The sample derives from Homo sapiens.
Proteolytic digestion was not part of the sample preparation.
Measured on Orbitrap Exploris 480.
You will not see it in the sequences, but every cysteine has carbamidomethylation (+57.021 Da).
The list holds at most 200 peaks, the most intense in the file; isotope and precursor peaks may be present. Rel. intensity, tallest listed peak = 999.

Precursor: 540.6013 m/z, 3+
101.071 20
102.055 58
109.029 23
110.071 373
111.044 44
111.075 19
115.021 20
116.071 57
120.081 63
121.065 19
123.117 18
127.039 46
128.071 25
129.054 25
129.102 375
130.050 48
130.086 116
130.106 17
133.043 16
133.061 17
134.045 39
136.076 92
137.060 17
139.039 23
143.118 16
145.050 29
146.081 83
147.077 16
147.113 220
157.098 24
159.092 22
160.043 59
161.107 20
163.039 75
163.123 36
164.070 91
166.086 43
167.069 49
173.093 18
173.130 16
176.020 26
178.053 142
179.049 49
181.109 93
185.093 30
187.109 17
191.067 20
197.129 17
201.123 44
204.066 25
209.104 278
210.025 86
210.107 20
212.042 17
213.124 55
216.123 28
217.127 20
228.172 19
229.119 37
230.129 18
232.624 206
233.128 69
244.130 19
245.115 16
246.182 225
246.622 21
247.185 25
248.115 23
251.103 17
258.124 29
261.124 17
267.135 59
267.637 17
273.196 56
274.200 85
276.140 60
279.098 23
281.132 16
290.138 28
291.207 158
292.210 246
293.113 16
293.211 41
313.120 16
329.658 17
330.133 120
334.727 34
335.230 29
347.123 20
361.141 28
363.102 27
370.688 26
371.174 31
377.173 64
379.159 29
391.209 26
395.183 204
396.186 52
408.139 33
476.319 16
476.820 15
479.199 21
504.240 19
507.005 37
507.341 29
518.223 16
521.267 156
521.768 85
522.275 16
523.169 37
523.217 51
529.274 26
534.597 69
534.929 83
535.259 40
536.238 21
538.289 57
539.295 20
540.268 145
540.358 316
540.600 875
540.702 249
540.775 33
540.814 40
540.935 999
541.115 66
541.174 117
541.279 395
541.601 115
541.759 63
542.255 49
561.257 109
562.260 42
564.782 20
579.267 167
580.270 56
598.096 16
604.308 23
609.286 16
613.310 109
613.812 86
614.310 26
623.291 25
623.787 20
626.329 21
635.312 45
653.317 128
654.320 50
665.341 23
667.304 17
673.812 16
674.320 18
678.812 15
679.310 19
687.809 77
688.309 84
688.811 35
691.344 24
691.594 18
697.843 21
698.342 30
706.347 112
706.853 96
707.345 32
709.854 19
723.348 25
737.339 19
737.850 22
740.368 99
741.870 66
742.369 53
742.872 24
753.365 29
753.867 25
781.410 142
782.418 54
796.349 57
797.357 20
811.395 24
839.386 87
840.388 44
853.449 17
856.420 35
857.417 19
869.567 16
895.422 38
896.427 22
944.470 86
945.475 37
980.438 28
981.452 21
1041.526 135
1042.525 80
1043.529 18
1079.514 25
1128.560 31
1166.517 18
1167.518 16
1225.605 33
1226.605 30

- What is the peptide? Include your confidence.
  HAWPSPYKDYEVK
Posterior probability: 99%

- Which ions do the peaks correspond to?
  imm E	102.06
imm H	110.07
imm H isotope	111.08
y1-18	129.10
y1-17	130.09
y1-18 isotope	130.11
imm Y	136.08
y1	147.11
internal-PS-28	157.10
imm W	159.09
a2	181.11
internal-PS	185.09
internal-EV-28	201.12
b2	209.10
b2 isotope	210.11
y2-18	228.17
internal-EV	229.12
internal-AW-28	230.13
internal-PY-28	233.13
internal-KD	244.13
y2	246.18
b4^2+	246.62
y2 isotope	247.19
internal-DY-28	251.10
internal-AW	258.12
internal-PY	261.12
internal-DY	279.10
b5-18^2+	281.13
b5^2+	290.14
internal-YE	293.11
b6-18^2+	329.66
internal-WPS	371.17
b3-18	377.17
y6^2+	391.21
b3	395.18
b3 isotope	396.19
internal-DYE	408.14
y8^2+	521.27
y8^2+ isotope	521.77
precursor-18^3+	534.60
precursor-17^3+	534.93
precursor-17^3+ isotope	535.26
internal-KDYE	536.24
y4	538.29
y4 isotope	539.30
precursor^3+	540.60
b5-18	561.26
b5-18 isotope	562.26
y9^2+	564.78
b5	579.27
b5 isotope	580.27
y10-18^2+	604.31
y10^2+	613.31
y10^2+ isotope	613.81
y10^2+ 2nd isotope	614.31
b10^2+	623.29
b10^2+ isotope	623.79
y5	653.32
y5 isotope	654.32
b11^2+	687.81
b11^2+ isotope	688.31
b11^2+ 2nd isotope	688.81
y11-17^2+	697.84
y11-17^2+ isotope	698.34
y11^2+	706.35
y11^2+ isotope	706.85
b12^2+	737.34
y12^2+	741.87
y12^2+ isotope	742.37
y12^2+ 2nd isotope	742.87
y6	781.41
y6 isotope	782.42
internal-PYKDYE	796.35
internal-PYKDYE isotope	797.36
a7	811.40
b7	839.39
b7 isotope	840.39
y7	944.47
y7 isotope	945.48
y8	1041.53
y8 isotope	1042.53
y8 2nd isotope	1043.53
y9	1128.56
y10	1225.61
y10 isotope	1226.61

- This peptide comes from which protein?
  Retinoic acid-induced protein 3 (GPRC5A, Q8NFJ5), residues 341 to 353.

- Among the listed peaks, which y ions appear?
  y1, y2, y4, y5, y6, y7, y8, y9, y10, y11 and y12.